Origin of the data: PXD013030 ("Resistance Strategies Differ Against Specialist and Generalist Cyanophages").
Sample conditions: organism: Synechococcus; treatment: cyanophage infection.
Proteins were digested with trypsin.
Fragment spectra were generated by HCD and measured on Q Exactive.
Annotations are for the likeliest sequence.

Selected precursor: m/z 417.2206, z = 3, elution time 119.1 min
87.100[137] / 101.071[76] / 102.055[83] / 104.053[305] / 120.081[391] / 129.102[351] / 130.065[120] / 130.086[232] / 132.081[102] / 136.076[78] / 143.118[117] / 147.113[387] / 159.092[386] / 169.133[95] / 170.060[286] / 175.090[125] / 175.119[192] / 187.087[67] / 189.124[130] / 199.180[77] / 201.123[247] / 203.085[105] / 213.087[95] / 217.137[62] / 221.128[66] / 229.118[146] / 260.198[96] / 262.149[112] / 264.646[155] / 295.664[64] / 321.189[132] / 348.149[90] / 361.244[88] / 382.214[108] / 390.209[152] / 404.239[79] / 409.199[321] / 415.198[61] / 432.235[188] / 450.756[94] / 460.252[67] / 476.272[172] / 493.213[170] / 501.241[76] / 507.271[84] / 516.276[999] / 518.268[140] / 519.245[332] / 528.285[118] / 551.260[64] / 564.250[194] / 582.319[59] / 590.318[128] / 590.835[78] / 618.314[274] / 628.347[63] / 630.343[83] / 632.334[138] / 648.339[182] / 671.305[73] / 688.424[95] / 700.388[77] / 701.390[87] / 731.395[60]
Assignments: 175.119 is y1; 262.149 is y2; 390.209 is y3; 519.245 is y4; 632.334 is y5; 432.235 is b4; 618.314 is b5; 731.395 is b6; 501.241 is y4-H2O; 404.239 is a4; 590.318 is a5; 101.071 is imm Q; 102.055 is imm E; 120.081 is imm F; 159.092 is imm W
ID: RFGAWLEQSR (prob. 99%)
PTMs: none | Formula: C56H84N18O15 | Calculated mass: 1248.6364 Da | Mass error: +2.9 ppm | Bond coverage: 6 of 9 | Precursor neutral mass: 1248.640 Da